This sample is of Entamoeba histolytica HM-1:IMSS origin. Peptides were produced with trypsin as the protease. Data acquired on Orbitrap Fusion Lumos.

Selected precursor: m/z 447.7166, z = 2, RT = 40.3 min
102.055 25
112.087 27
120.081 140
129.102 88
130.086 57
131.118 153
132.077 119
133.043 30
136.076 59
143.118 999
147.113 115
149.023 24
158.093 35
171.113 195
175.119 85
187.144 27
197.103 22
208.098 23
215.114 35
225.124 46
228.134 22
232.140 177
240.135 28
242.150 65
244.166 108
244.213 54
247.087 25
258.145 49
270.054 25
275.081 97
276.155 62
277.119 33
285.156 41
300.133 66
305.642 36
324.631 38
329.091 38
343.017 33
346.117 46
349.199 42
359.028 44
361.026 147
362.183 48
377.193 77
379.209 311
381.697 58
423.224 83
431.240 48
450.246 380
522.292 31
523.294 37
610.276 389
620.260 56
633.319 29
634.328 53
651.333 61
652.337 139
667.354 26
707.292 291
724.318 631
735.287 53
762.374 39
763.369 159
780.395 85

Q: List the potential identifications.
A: GLNC[Carbamidomethyl]AFGR
Probability: 99%
Lower-ranked matches: n/a

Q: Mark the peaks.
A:
ion	m/z
R-NH3 immonium	112.09
F immonium	120.08
C(cam) immonium	133.04
a2	143.12
y1-NH3	158.09
b2	171.11
y1	175.12
y2-NH3	215.11
int(LN)	228.13
y2	232.14
int(NC[Carbamidomethyl]-CO)	247.09
int(NC[Carbamidomethyl])	275.08
b3	285.16
y5++	305.64
int(NC[Carbamidomethyl]A)	346.12
y3-NH3	362.18
y3	379.21
y4	450.25
y5	610.28
y6-NH3	707.29
y6	724.32

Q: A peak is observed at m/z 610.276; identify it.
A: m/z 610.276 is y5: the last 5 residues (CAFGR), charge 1+.

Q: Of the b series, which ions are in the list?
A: b2 and b3.

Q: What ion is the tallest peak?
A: For m/z 143.118, the assignment is a2: the first 2 residues (GL), charge 1+, minus CO.

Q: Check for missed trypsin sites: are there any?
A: No, none.